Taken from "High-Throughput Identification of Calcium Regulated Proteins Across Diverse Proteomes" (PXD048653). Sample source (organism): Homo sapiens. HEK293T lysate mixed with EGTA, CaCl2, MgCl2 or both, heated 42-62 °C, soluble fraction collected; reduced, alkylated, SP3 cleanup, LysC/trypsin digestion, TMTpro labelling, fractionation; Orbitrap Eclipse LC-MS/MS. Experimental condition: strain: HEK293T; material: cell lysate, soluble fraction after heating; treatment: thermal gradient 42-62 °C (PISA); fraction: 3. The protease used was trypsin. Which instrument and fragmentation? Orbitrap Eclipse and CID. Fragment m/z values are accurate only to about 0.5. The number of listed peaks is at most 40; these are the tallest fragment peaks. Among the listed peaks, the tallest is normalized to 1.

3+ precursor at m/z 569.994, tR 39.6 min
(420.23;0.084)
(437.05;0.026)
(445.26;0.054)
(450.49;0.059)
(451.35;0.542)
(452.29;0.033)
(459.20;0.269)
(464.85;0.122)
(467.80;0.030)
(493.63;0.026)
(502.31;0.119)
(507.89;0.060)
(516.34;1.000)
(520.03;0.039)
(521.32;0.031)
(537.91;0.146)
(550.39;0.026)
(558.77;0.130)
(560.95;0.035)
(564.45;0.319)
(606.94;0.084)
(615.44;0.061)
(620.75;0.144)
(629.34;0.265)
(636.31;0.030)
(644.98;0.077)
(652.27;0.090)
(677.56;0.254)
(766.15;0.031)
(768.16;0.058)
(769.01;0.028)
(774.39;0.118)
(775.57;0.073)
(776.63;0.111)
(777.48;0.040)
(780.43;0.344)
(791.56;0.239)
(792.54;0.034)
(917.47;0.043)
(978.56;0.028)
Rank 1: (+304.21)-DTMQHNLIK(+304.21)
Conf.: 99%
Mods: a TMTpro tag on the N-terminus and a TMTpro tag on K9
Formula: C62[13C]14H128N16[15N]4O21S
Share of listed intensity explained: 71%
Backbone bonds with an ion: 8 of 8
Taxon: Homo sapiens
Order not shown by the fragments: none
Annotated peaks: {"420.23": "b1+", "451.35": "y1+", "452.29": "y1+ 13C", "459.20": "b5++", "464.85": "y5++", "516.34": "b6++", "521.32": "b2+", "564.45": "y2+", "629.34": "b8++", "644.98": "y8++", "652.27": "b3+", "677.56": "y3+", "780.43": "b4+", "791.56": "y4+", "792.54": "y4+ 13C", "917.47": "b5+"}